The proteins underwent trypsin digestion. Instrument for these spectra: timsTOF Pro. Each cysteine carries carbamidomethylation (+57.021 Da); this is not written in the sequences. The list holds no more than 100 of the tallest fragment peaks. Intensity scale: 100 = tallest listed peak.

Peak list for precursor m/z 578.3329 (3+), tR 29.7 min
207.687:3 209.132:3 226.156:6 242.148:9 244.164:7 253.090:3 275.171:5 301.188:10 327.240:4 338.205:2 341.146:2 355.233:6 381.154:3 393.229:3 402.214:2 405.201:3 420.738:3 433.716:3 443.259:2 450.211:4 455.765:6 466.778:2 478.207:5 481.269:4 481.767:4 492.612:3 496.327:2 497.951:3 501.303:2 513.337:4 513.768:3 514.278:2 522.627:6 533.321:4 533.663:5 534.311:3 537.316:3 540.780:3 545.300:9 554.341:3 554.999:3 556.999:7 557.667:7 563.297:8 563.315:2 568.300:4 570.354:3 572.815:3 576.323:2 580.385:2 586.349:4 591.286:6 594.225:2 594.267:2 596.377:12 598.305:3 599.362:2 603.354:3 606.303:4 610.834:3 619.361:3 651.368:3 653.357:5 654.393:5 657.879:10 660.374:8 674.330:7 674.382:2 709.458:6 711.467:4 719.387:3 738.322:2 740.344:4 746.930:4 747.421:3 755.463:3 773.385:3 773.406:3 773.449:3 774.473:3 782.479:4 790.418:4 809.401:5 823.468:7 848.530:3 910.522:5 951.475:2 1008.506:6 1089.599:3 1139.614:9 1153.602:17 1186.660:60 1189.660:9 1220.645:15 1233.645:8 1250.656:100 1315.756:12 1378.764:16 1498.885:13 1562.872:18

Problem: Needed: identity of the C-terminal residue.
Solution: Lysine, symbol K.

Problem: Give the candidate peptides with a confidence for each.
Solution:
  AVALKPGADHIM[Oxidation]VIGPK, probability 0.99

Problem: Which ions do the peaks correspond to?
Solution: 244.164 is y2, 301.188 is y3, 513.337 is y5, 660.374 is y6, 773.449 is y7, 910.522 is y8, 455.765 is y8^2, 1153.602 is y11, 1250.656 is y12, 1378.764 is y13, 497.951 is y14^3, 1562.872 is y15, 242.148 is b3, 355.233 is b4, 580.385 is b6, 823.468 is b9, 537.316 is b11^2, 1220.645 is b12, 610.834 is b12^2, 226.156 is y2-H2O, 596.377 is y6-CH4SO, 709.458 is y7-CH4SO, 1008.506 is y9-NH3, 1089.599 is y11-CH4SO, 568.300 is y11-H2O^2, 1186.660 is y12-CH4SO, 1233.645 is y12-NH3, 651.368 is b13-H2O^2, 327.240 is a4, 556.999 is precursor-CH4SO^3, 341.146 is int PGAD, 381.154 is int GADH, 478.207 is int PGADH, 591.286 is int PGADHI